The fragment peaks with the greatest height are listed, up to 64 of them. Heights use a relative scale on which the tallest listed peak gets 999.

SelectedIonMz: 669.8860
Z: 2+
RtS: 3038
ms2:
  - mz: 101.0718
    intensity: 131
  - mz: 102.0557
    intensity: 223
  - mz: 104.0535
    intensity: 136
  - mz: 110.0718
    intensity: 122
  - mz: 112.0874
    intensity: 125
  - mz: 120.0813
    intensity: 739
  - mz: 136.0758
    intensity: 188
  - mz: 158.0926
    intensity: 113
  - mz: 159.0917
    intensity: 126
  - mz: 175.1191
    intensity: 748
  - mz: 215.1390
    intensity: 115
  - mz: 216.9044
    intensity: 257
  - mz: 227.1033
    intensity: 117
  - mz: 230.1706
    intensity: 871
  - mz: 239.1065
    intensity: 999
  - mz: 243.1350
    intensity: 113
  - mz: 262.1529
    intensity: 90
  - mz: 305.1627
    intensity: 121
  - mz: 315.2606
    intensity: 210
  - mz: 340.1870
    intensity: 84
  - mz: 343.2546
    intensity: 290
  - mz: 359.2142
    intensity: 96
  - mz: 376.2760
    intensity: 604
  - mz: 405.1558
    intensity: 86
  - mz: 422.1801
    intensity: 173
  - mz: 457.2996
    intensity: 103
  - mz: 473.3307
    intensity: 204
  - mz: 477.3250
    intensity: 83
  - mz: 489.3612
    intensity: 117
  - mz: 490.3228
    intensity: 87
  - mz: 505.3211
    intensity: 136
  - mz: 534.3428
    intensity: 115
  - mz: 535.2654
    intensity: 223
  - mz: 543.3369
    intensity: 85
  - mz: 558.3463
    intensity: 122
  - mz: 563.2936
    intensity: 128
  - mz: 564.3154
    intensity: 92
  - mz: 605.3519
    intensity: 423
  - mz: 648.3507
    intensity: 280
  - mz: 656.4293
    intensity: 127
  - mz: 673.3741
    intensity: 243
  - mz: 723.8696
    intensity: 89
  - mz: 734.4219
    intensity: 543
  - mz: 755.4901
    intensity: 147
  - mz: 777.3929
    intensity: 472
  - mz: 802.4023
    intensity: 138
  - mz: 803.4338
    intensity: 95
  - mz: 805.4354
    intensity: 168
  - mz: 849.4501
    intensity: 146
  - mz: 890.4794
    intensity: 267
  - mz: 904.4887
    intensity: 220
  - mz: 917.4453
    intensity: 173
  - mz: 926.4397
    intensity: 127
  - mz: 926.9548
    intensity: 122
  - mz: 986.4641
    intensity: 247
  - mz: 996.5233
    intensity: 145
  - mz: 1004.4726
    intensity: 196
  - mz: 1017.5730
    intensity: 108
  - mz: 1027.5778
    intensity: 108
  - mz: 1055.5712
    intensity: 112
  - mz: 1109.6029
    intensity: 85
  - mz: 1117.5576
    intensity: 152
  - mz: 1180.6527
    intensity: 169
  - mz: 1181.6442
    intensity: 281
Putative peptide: (+229.16)-IFN(+0.98)AEVLFR (99%)
Modifications: a TMT 6/10/11-plex tag on the N-terminus and deamidation on N3
Elemental formula: C61[13C]4H100N13[15N]O16
Calculated mass: 1337.7546 Da
Precursor mass error: +2.1 ppm
Share of listed intensity explained: 39%
Bonds covered: 7 of 8
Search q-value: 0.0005
Protein: Developmentally-regulated GTP-binding protein 2 (Drg2, A6HF46)
Observed mass: 1337.757 Da
Order not fixed by the main ion series: A4-E5
Annotated peaks:
175.12 → y1
534.34 → y4
734.42 → y6
849.45 → y7
996.52 → y8
343.25 → b1
490.32 → b2
605.35 → b3
805.44 → b5
904.49 → b6
1017.57 → b7
158.09 → y1-NH3
305.16 → y2-NH3
315.26 → a1
102.06 → E immonium
112.09 → R-NH3 immonium
120.08 → F immonium
230.17 → whole tag

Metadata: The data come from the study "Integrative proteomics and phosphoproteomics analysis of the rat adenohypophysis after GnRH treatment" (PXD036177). Sampled organism(s): Rattus norvegicus. The sample: material: adenohypophysis; multiplexed conditions: negative control and GnRH (gonadorelin) treated. The protease used was trypsin. Spectra were recorded on Q Exactive HF using HCD fragmentation.